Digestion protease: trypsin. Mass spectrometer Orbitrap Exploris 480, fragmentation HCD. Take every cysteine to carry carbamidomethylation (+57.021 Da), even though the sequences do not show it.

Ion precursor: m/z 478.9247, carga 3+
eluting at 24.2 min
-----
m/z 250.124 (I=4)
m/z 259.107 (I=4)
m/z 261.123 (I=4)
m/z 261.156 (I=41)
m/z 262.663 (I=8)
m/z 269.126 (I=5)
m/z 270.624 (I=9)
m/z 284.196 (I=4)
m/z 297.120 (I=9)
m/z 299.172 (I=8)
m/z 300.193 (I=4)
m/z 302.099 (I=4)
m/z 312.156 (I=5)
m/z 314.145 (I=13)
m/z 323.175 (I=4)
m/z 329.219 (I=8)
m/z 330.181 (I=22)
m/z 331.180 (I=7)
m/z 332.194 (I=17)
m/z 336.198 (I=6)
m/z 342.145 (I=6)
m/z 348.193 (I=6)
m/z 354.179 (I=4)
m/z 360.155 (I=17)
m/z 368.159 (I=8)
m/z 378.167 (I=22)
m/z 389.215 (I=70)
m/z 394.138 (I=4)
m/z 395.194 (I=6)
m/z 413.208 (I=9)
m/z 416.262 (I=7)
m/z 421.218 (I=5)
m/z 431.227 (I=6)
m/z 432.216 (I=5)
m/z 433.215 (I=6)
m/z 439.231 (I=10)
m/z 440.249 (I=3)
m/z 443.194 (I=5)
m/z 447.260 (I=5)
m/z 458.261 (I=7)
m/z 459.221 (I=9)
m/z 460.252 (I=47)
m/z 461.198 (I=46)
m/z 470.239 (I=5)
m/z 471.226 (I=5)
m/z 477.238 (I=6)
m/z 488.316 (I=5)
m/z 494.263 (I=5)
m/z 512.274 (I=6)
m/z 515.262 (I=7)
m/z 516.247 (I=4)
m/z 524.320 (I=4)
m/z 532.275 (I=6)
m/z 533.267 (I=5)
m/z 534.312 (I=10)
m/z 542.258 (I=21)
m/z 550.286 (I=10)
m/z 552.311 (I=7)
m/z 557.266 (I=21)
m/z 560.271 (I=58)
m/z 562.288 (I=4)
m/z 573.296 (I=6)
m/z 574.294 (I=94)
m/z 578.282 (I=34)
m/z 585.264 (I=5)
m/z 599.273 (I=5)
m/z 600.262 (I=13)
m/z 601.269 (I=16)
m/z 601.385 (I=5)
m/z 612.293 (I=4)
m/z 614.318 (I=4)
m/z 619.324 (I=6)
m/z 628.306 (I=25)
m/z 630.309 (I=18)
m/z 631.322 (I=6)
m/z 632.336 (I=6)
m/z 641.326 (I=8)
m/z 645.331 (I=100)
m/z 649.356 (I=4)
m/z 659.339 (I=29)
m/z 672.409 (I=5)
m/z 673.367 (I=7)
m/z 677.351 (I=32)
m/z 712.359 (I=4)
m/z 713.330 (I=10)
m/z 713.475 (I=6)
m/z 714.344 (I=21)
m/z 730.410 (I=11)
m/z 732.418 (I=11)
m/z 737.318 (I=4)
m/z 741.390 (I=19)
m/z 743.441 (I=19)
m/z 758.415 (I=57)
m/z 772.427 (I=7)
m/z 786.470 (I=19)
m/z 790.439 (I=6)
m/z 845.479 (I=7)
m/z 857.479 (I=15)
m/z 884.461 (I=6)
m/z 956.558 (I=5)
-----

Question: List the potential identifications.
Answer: TEFTVVLANAGANK (secure)

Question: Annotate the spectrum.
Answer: 645.331 y7; 574.294 y6; 389.215 y4; 560.271 b5-H2O; 758.415 y8; 460.252 y5; 261.156 y2; 578.282 b5; 677.351 b6; 659.339 b6-H2O; 628.306 y7-NH3; 378.167 b3; 330.181 internal FTV-H2O; 557.266 y6-NH3; 741.390 y8-NH3; 360.155 b3-H2O; 332.194 y3; 857.479 y9; 314.145 internal ANAG; 550.286 a5; 299.172 internal LAN; 772.427 b7-H2O; 477.238 internal EFTV; 348.193 internal FTV; 790.439 b7; 956.558 y10; 447.260 internal FTVV; 284.196 internal VLA; 649.356 a6; 300.193 internal TVV